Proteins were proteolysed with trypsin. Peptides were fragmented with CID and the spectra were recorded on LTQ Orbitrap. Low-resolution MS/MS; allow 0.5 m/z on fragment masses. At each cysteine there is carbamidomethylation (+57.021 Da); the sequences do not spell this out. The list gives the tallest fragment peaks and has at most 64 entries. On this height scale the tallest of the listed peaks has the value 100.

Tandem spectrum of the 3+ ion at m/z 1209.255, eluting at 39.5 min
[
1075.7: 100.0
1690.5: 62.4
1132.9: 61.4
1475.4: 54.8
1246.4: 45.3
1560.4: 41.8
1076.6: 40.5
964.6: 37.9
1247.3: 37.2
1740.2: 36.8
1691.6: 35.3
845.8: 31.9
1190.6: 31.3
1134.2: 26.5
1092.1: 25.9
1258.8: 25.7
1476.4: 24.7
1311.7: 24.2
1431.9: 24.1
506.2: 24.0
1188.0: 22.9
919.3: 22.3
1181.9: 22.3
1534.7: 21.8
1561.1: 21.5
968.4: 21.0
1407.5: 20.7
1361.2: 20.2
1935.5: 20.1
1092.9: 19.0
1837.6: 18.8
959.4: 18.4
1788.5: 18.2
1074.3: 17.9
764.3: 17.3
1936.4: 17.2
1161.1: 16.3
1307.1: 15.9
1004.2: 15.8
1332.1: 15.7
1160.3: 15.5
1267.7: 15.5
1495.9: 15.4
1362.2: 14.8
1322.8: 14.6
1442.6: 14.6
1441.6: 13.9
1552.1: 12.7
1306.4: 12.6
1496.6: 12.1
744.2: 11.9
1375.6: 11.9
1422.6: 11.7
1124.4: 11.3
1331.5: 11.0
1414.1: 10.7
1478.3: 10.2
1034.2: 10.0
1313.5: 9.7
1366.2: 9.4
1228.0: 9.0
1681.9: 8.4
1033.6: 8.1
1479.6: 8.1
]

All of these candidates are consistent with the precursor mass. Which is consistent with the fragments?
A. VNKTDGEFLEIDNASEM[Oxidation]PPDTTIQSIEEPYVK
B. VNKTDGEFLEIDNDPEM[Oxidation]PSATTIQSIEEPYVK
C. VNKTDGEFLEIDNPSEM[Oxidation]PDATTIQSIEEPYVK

Candidate C. b and y ion matches: 27 for A, 29 for B and 34 for C.

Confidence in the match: 0.99
Assignments: 506.2 y4, 764.3 y6, 1092.1 y9, 1306.4 y11, 1407.5 y12, 845.8 y15++, 1837.6 y16, 919.3 y16++, 1075.7 y19++, 1132.9 y20++, 1190.6 y21++, 1311.7 y23++, 1441.6 y25++, 1534.7 y27++, 744.2 b7, 1004.2 b9, 1246.4 b11, 1361.2 b12, 1475.4 b13, 1788.5 b16, 1935.5 b17, 968.4 b17++, 1160.3 b21++, 1267.7 b23++, 1331.5 b24++, 1431.9 b26++, 1495.9 b27++, 1560.4 b28++, 1740.2 b31++, 959.4 b17-H2O++, 1422.6 b26-H2O++, 1074.3 b19++ or y9-H2O, 1690.5 y15 or b30++, 1247.3 b11 M+1, 1362.2 b12 M+1, 1476.4 b13 M+1, 1936.4 b17 M+1